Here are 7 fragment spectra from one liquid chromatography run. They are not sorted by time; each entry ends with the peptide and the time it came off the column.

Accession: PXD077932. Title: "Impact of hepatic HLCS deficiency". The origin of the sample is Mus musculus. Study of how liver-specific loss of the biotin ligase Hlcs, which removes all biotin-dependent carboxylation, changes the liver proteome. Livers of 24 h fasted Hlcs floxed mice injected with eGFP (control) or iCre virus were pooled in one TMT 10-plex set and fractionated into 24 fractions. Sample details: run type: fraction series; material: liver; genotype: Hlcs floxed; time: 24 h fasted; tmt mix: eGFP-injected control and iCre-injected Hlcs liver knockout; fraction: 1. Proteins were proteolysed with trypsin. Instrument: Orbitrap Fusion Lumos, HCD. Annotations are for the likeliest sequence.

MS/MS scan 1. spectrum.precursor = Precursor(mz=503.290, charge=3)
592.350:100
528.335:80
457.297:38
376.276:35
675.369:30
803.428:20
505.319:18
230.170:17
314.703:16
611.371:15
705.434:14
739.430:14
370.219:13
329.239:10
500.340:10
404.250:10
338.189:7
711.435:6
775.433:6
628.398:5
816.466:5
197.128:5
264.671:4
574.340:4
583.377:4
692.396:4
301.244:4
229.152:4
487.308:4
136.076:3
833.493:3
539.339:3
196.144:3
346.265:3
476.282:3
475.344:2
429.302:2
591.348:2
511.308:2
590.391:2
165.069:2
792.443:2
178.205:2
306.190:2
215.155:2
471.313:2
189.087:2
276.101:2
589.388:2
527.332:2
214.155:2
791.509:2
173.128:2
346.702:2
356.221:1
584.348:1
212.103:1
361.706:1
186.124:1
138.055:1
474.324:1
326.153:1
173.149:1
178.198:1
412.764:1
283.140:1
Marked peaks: y1 376.276; y2 505.319; y3 592.350; y4 705.434; y5 833.493; b1 329.239; b2 457.297; b3 528.335; b4 675.369; b5 803.428; y2-H2O 487.308; y3-H2O 574.340; y5-NH3 816.466; b3-NH3 511.308; b4-CH4SO 611.371; b5-CH4SO 739.430; a1 301.244; a2 429.302; a3 500.340; a5 775.433; int(M[+15.9949]Q) 276.101; cleaved tag 230.170
Likeliest peptide: [+229.1629]-VQAM[+15.9949]QISEK[+229.1629] [confident, 99%]
Elution time: 15.0 minutes

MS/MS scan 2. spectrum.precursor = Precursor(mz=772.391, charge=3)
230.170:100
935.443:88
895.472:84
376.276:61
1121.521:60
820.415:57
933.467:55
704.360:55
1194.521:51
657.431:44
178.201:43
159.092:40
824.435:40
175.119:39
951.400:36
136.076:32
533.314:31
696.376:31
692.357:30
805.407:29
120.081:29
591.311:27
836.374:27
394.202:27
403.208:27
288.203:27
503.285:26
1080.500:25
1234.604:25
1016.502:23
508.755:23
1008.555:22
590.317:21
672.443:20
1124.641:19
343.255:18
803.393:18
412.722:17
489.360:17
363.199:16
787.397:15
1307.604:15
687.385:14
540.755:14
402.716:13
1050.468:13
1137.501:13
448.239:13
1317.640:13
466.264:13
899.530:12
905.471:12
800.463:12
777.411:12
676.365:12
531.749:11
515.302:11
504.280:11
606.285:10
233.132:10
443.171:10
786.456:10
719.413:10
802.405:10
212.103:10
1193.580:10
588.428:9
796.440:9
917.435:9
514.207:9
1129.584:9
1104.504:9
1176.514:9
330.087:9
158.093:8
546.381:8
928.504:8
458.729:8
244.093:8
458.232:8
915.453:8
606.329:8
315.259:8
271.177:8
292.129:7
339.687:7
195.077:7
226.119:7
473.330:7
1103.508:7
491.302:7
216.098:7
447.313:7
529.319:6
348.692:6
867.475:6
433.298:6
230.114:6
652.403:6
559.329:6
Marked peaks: y1 175.119; y3 363.199; y5 606.285; y7 836.374; y8 951.400; y9 1050.468; y10 1137.501; y11 1194.521; y12 1307.604; b3 533.314; b4 696.376; b5 824.435; b6 895.472; b7 1008.555; y1-NH3 158.093; y11-H2O 1176.514; b3-H2O 515.302; a5 796.440; a6 867.475; imm. Y 136.076; cleaved tag 230.170
Likeliest peptide: [+229.1629]-TTTYQALLGSVDTEQDSTR [confident, 99%]
Elution time: 48.9 minutes

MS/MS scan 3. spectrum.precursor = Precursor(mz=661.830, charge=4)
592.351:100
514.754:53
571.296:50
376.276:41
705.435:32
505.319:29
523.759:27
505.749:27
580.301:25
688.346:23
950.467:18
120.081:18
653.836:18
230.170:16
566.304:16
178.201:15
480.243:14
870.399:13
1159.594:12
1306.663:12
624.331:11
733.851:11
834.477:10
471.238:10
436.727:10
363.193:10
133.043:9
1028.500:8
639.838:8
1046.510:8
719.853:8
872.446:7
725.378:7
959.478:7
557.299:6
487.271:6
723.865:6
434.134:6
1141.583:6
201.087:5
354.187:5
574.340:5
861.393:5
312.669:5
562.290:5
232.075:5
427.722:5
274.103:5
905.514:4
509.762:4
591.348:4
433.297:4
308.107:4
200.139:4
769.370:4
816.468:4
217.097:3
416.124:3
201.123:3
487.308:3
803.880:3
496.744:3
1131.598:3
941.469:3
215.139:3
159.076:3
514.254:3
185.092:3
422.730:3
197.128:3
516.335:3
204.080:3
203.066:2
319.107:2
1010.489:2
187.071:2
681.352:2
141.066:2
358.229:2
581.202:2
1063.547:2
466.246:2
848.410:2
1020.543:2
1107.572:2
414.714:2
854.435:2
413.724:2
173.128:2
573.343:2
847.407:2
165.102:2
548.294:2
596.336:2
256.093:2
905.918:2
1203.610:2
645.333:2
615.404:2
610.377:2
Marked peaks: y1 376.276; y2 505.319; y3 592.351; y4 705.435; y5 834.477; y6 905.514; y7 1020.543; y8 1107.572; b1 358.229; b2 487.271; b3 624.331; b3²⁺ 312.669; b4 725.378; b4²⁺ 363.193; b5 872.446; b5²⁺ 436.727; b6 959.478; b6²⁺ 480.243; b7 1046.510; b7²⁺ 523.759; b8 1159.594; b8²⁺ 580.301; b9 1306.663; b9²⁺ 653.836; b10²⁺ 733.851; b11²⁺ 769.370; b13²⁺ 870.399; b14²⁺ 905.918; y2-H2O 487.308; y3-H2O 574.340; y5-H2O 816.468; b4-H2O²⁺ 354.187; b5-H2O 854.435; b5-H2O²⁺ 427.722; b6-H2O 941.469; b6-H2O²⁺ 471.238; b7-H2O 1028.500; b7-H2O²⁺ 514.754; b8-H2O 1141.583; b8-H2O²⁺ 571.296; b12-H2O²⁺ 803.880; b13-H2O²⁺ 861.393; a3 596.336; a8 1131.598; int(AS-H2O) 141.066; int(AS) 159.076; int(SL-CO) 173.128; int(DA) 187.071; int(AE) 201.087; int(SL) 201.123; int(SD) 203.066; int(C[+57.0215]A-CO) 204.080; int(C[+57.0215]A) 232.075; int(ASD-H2O) 256.093; int(ASD) 274.103; int(FC[+57.0215]) 308.107; int(C[+57.0215]AS) 319.107; int(C[+57.0215]ASD) 434.134; imm. F 120.081; imm. C(cam) 133.043; cleaved tag 230.170
Likeliest peptide: [+229.1629]-QEHTFSSLFC[+57.0215]ASDAEISEK[+229.1629] [confident, 99%]
Elution time: 49.4 minutes

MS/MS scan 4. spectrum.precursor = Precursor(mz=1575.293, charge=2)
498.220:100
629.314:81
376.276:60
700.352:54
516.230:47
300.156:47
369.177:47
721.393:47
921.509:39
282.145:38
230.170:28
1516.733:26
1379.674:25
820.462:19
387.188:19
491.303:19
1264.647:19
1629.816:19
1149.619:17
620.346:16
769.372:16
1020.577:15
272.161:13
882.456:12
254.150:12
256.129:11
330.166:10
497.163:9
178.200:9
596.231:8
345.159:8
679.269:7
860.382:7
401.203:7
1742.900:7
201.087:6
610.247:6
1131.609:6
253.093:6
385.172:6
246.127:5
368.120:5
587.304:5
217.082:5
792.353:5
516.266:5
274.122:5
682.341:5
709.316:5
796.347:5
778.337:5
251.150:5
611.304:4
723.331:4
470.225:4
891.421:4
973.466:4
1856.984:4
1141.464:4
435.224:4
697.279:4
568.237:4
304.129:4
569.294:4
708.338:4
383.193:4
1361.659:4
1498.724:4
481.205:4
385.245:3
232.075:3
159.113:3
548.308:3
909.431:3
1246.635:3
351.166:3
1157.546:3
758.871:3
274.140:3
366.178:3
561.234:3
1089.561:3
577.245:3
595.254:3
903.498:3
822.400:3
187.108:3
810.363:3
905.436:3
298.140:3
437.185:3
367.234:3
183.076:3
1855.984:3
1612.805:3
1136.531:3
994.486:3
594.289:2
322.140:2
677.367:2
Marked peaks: y1 376.276; y2 491.303; y3 620.346; y4 721.393; y5 820.462; y6 921.509; y7 1020.577; y8 1149.619; y9 1264.647; y10 1379.674; y11 1516.733; y12 1629.816; y13 1742.900; y14 1855.984; b2 201.087; b3 300.156; b4 387.188; b5 516.230; b6 629.314; b7 700.352; b8 860.382; b9 973.466; b10 1136.531; y6-H2O 903.498; y8-H2O 1131.609; y9-H2O 1246.635; y10-H2O 1361.659; y11-H2O 1498.724; y12-NH3 1612.805; b2-H2O 183.076; b3-H2O 282.145; b4-H2O 369.177; b5-H2O 498.220; b6-H2O 611.304; b7-H2O 682.341; a3 272.161; int(SV-CO) 159.113; int(SV) 187.108; int(SE) 217.082; int(AC[+57.0215]) 232.075; int(C[+57.0215]I-CO) 246.127; int(LH) 251.150; int(HD) 253.093; int(SVS-H2O) 256.129; int(C[+57.0215]I) 274.122; int(SVS) 274.140; int(YSA-H2O) 304.129; int(YSA) 322.140; int(SEL) 330.166; int(LAC[+57.0215]) 345.159; int(LHD) 366.178; int(HDD) 368.120; int(SALI) 385.245; int(SELA) 401.203; int(IYSA) 435.224; int(C[+57.0215]IY) 437.185; int(LHDD) 481.205; int(HDDE) 497.163; cleaved tag 230.170; y14 iso1 1856.984
Likeliest peptide: [+42.0106]-ASVSELAC[+57.0215]IYSALILHDDEVTVTEDK[+229.1629] [confident, 99%]
Elution time: 74.5 minutes

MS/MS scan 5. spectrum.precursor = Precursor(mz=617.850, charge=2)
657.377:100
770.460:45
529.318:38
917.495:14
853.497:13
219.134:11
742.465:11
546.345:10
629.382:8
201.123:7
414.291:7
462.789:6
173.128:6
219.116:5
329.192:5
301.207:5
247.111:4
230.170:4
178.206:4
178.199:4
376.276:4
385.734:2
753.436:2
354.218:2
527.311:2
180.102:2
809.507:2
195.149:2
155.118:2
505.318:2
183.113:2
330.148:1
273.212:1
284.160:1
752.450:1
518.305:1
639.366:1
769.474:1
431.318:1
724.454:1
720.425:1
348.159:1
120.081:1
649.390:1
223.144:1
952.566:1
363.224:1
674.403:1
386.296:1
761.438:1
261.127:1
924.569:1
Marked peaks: y2 219.134; b1 301.207; b2 414.291; b3 529.318; b4 657.377; b5 770.460; b6 917.495; y2-H2O 201.123; b4-H2O 639.366; b5-H2O 752.450; b5-NH3 753.436; b6-CH4SO 853.497; b7-CH4SO 952.566; a1 273.212; a2 386.296; a4 629.382; a5 742.465; int(M[+15.9949]V-CO) 219.116; int(M[+15.9949]V) 247.111; int(IM[+15.9949]) 261.127; int(M[+15.9949]VT-H2O) 330.148; int(M[+15.9949]VT) 348.159; cleaved tag 230.170
Likeliest peptide: [+229.1629]-ALDQIM[+15.9949]VTV [confident, 99%]
Elution time: 51.7 minutes

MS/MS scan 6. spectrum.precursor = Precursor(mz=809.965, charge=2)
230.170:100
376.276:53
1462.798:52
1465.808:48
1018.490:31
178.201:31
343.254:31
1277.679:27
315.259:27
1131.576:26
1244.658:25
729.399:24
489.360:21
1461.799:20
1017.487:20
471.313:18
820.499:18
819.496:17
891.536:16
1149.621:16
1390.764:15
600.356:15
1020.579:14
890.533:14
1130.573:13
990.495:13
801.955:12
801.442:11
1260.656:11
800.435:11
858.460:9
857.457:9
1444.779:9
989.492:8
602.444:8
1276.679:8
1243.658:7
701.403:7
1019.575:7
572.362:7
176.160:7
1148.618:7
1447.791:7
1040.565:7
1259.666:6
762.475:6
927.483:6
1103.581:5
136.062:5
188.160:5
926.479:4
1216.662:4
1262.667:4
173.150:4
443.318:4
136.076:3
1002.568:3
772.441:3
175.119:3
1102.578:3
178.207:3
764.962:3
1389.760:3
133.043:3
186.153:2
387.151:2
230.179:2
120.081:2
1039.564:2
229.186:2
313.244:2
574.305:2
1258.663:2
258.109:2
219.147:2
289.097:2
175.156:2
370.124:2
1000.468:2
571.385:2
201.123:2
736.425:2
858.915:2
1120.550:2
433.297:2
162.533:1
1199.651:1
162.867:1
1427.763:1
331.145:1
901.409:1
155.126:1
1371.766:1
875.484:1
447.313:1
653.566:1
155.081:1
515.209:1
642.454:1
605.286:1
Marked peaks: y1 376.276; y2 489.360; y3 602.444; y4 762.475; y5 819.496; y6 890.533; y7 1019.575; y8 1148.618; y9 1276.679; b1 343.254; b2 471.313; b3 600.356; b4 729.399; b5 800.435; b6 857.457; b7 1017.487; b8 1130.573; b9 1243.658; y9-H2O 1258.663; b7-NH3 1000.468; a1 315.259; a2 443.318; a3 572.362; a4 701.403; a5 772.441; a7 989.492; a8 1102.578; int(EAG) 258.109; int(AGC[+57.0215]) 289.097; int(GC[+57.0215]L) 331.145; int(QEE) 387.151; imm. C(cam) 133.043; cleaved tag 230.170; y5 iso1 820.499; b6 iso1 858.460; y6 iso1 891.536
Likeliest peptide: [+229.1629]-IQEEAGC[+57.0215]LIK[+229.1629] [confident, 99%]
Elution time: 38.3 minutes

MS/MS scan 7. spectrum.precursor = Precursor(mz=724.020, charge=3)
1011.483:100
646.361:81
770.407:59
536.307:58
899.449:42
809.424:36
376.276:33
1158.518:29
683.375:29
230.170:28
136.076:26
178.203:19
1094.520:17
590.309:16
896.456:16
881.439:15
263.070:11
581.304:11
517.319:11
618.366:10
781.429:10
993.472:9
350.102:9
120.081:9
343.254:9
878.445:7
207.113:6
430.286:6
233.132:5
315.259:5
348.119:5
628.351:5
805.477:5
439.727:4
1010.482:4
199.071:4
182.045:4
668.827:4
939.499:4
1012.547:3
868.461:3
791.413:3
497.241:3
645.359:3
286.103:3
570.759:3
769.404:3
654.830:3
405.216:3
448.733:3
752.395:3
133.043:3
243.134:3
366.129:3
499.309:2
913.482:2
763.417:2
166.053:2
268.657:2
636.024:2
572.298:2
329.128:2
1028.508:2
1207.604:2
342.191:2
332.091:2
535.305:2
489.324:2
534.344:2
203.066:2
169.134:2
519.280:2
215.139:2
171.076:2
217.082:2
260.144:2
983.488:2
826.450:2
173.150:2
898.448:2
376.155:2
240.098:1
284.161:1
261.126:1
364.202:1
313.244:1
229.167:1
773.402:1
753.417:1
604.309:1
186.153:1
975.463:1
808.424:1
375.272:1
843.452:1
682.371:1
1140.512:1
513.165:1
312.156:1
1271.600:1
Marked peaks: y1 376.276; y2 536.307; y2²⁺ 268.657; y3 683.375; y3²⁺ 342.191; y4 770.407; y5 899.449; b1 343.254; b2 430.286; b3 517.319; b4 646.361; b5 809.424; b6 896.456; b7 1011.483; b8 1158.518; b9 1271.600; y2-NH3 519.280; y2-NH3²⁺ 260.144; y4-H2O 752.395; y5-H2O 881.439; b3-H2O 499.309; b4-H2O 628.351; b5-H2O 791.413; b6-H2O 878.445; b7-H2O 993.472; b8-CH4SO 1094.520; b8-H2O 1140.512; b9-CH4SO 1207.604; a1 315.259; a3 489.324; a4 618.366; a5 781.429; a6 868.461; a7 983.488; int(SE-H2O) 199.071; int(SD) 203.066; int(IE-CO) 215.139; int(SE) 217.082; int(M[+15.9949]I-CO) 233.132; int(IE) 243.134; int(M[+15.9949]I) 261.126; int(DM[+15.9949]) 263.070; int(SDM[+15.9949]-H2O) 332.091; int(YSD-H2O) 348.119; int(SDM[+15.9949]) 350.102; int(YSD) 366.129; int(DM[+15.9949]I) 376.155; int(YSDM[+15.9949]) 513.165; imm. F 120.081; imm. C(cam) 133.043; imm. Y 136.076; cleaved tag 230.170
Likeliest peptide: [+229.1629]-ISSEYSDM[+15.9949]IESFC[+57.0215]K[+229.1629] [confident, 99%]
Elution time: 47.5 minutes